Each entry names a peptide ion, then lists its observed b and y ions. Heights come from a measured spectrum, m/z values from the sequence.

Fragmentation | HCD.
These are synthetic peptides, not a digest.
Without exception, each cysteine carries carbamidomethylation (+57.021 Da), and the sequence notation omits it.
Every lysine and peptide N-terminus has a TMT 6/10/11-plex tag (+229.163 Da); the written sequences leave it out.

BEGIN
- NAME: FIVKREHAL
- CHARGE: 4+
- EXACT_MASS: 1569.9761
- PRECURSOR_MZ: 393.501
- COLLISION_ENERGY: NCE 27
#M/Z | rel. int. % | assignment
132.102 | 10 | y1
203.139 | 7 | y2
368.255 | 1 | b5^3
377.239 | 2 | b1
411.269 | 12 | b6^3
456.955 | 100 | b7^3
480.634 | 50 | b8^3
490.323 | 3 | b2
491.803 | 3 | y6^2
541.338 | 2 | y7^2
597.880 | 1 | y8^2
616.400 | 2 | b6^2
END

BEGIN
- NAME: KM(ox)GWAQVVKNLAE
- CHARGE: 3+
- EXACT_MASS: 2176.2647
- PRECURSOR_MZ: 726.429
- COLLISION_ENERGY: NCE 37
#M/Z | rel. int. % | assignment
148.060 | 19 | y1
219.098 | 14 | y2
294.218 | 23 | b1^2
367.735 | 7 | b2^2
396.246 | 19 | b3^2
489.286 | 26 | b4^2
501.313 | 26 | y7^2
524.804 | 40 | b5^2
587.428 | 33 | b1
588.834 | 100 | b6^2
638.368 | 37 | b7^2
687.902 | 19 | b8^2
791.485 | 7 | b3
803.482 | 79 | y5
902.551 | 84 | y6
977.564 | 7 | b4
980.094 | 67 | b11^2
1001.619 | 42 | y7
1048.601 | 5 | b5
1129.678 | 26 | y8
1176.660 | 7 | b6
1200.715 | 28 | y9
1275.728 | 7 | b7
1443.816 | 7 | y11
END

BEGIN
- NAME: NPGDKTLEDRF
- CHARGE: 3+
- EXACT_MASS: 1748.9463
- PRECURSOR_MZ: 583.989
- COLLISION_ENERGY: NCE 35
#M/Z | rel. int. % | assignment
166.086 | 11 | y1
322.187 | 75 | y2
344.213 | 80 | b1
437.214 | 47 | y3
485.790 | 20 | b5^2
498.287 | 4 | b3
536.314 | 26 | b6^2
566.257 | 4 | y4
569.327 | 87 | y7^2
592.856 | 36 | b7^2
613.314 | 52 | b4
626.840 | 5 | y8^2
655.351 | 7 | y9^2
657.377 | 63 | b8^2
679.341 | 7 | y5
703.878 | 99 | y10^2
714.890 | 100 | b9^2
780.389 | 8 | y6
END

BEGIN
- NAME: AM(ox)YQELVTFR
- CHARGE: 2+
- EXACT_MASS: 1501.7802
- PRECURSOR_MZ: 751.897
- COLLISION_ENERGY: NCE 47
#M/Z | rel. int. % | assignment
175.119 | 100 | y1
301.207 | 75 | b1
322.187 | 26 | y2
423.235 | 13 | y3
448.243 | 16 | b2
522.303 | 8 | y4
611.306 | 5 | b3
635.388 | 19 | y5
739.365 | 4 | b4
764.430 | 3 | y6
868.407 | 6 | b5
892.489 | 3 | y7
981.491 | 2 | b6
1055.552 | 5 | y8
1181.607 | 2 | b8
END

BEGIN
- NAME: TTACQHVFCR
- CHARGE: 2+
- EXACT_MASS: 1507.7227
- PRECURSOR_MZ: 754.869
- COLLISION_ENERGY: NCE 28
#M/Z | rel. int. % | assignment
175.119 | 62 | y1
331.218 | 88 | b1
432.266 | 40 | b2
464.729 | 100 | b6^2
482.218 | 54 | y3
503.303 | 56 | b3
514.263 | 41 | b7^2
581.286 | 44 | y4
587.797 | 59 | b8^2
663.333 | 27 | b4
718.345 | 40 | y5
791.392 | 65 | b5
928.451 | 49 | b6
1006.435 | 43 | y7
1027.519 | 71 | b7
1077.472 | 39 | y8
1178.519 | 82 | y9
1334.618 | 31 | b9
END

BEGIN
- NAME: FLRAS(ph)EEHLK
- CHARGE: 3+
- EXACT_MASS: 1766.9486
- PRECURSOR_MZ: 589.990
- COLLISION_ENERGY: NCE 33
#M/Z | rel. int. % | assignment
313.713 | 26 | y3^2
323.716 | 31 | b3^2
359.234 | 11 | b4^2
376.276 | 100 | y1
377.239 | 7 | b1
378.234 | 9 | y4^2
489.360 | 78 | y2
507.255 | 11 | b6^2
571.776 | 88 | b7^2
626.419 | 88 | y3
640.305 | 29 | b8^2
696.847 | 16 | b9^2
755.461 | 22 | y4
884.504 | 17 | y5
END

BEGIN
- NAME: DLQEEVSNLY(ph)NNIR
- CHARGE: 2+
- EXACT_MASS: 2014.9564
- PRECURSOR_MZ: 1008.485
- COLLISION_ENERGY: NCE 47
#M/Z | rel. int. % | assignment
175.119 | 36 | y1
288.203 | 11 | y2
345.197 | 100 | b1
402.246 | 6 | y3
458.281 | 26 | b2
516.289 | 5 | y4
586.340 | 29 | b3
715.382 | 21 | b4
844.425 | 25 | b5
872.403 | 2 | y6
943.493 | 7 | b6
1030.525 | 3 | b7
1144.568 | 3 | b8
END

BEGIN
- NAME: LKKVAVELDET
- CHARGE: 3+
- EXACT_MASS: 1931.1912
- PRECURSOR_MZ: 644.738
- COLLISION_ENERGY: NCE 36
#M/Z | rel. int. % | assignment
120.066 | 67 | y1
249.108 | 10 | y2
343.254 | 10 | b1
350.760 | 10 | b2^2
529.389 | 19 | b3^2
578.923 | 29 | b4^2
614.441 | 52 | b5^2
663.976 | 38 | b6^2
728.497 | 95 | b7^2
785.039 | 19 | b8^2
842.552 | 100 | b9^2
907.074 | 19 | b10^2
END

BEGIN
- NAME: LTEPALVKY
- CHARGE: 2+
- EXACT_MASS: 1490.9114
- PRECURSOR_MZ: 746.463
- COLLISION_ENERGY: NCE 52
#M/Z | rel. int. % | assignment
343.254 | 100 | b1
444.302 | 45 | b2
539.339 | 16 | y2
573.345 | 41 | b3
638.407 | 5 | y3
670.397 | 17 | b4
741.434 | 15 | b5
751.492 | 2 | y4
854.518 | 2 | b6
END

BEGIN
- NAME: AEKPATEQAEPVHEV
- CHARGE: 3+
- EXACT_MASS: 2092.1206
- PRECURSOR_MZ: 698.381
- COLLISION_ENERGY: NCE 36
#M/Z | rel. int. % | assignment
247.129 | 1 | y2
301.207 | 2 | b1
384.188 | 31 | y3
394.258 | 8 | b3^2
430.250 | 3 | b2
478.302 | 6 | b5^2
483.256 | 1 | y4
528.826 | 6 | b6^2
580.309 | 7 | y5
593.348 | 17 | b7^2
657.377 | 34 | b8^2
692.895 | 39 | b9^2
757.417 | 100 | b10^2
787.508 | 3 | b3
805.943 | 37 | b11^2
855.477 | 40 | b12^2
1185.688 | 1 | b7
1513.826 | 1 | b10
END

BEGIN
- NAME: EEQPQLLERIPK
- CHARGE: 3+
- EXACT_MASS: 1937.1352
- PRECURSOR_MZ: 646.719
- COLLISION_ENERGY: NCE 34
#M/Z | rel. int. % | assignment
237.168 | 11 | y2^2
359.213 | 17 | b1
371.760 | 35 | y4^2
376.276 | 16 | y1
436.282 | 4 | y5^2
473.328 | 100 | y2
488.255 | 25 | b2
492.824 | 3 | y6^2
549.366 | 4 | y7^2
586.413 | 23 | y3
613.395 | 2 | y8^2
616.314 | 65 | b3
661.922 | 36 | y9^2
676.872 | 40 | b9^2
725.951 | 20 | y10^2
733.414 | 8 | b10^2
742.514 | 2 | y4
790.472 | 24 | y11^2
841.425 | 20 | b5
871.556 | 2 | y5
954.509 | 14 | b6
984.640 | 2 | y6
1067.593 | 5 | b7
1196.636 | 5 | b8
1322.836 | 3 | y9
END

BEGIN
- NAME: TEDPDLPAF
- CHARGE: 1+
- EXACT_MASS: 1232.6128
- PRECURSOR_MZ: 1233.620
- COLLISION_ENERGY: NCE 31
#M/Z | rel. int. % | assignment
331.218 | 5 | b1
334.176 | 5 | y3
460.260 | 11 | b2
575.287 | 91 | b3
659.340 | 2 | y6
672.340 | 1 | b4
787.367 | 100 | b5
900.451 | 39 | b6
997.504 | 4 | b7
1068.541 | 6 | b8
END

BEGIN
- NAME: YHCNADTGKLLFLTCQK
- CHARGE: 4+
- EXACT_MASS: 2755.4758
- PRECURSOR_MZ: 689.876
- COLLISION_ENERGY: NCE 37
#M/Z | rel. int. % | assignment
265.650 | 6 | b2^2
332.686 | 8 | y3^2
345.665 | 16 | b3^2
376.276 | 61 | y1
383.210 | 4 | y4^2
393.234 | 17 | b1
402.687 | 59 | b4^2
438.205 | 38 | b5^2
495.719 | 50 | b6^2
502.591 | 100 | b9^3
504.334 | 56 | y2
530.292 | 30 | b2
540.285 | 98 | b10^3
546.242 | 8 | b7^2
574.753 | 5 | b8^2
577.980 | 28 | b11^3
627.003 | 8 | b12^3
664.365 | 69 | y3
698.380 | 3 | b14^3
753.382 | 20 | b9^2
765.413 | 59 | y4
809.924 | 24 | b10^2
833.510 | 6 | y10^2
866.466 | 32 | b11^2
878.497 | 16 | y5
884.034 | 8 | y11^2
940.000 | 19 | b12^2
941.547 | 10 | y12^2
977.066 | 4 | y13^2
990.430 | 6 | b6
996.542 | 5 | b13^2
1025.565 | 9 | y6
END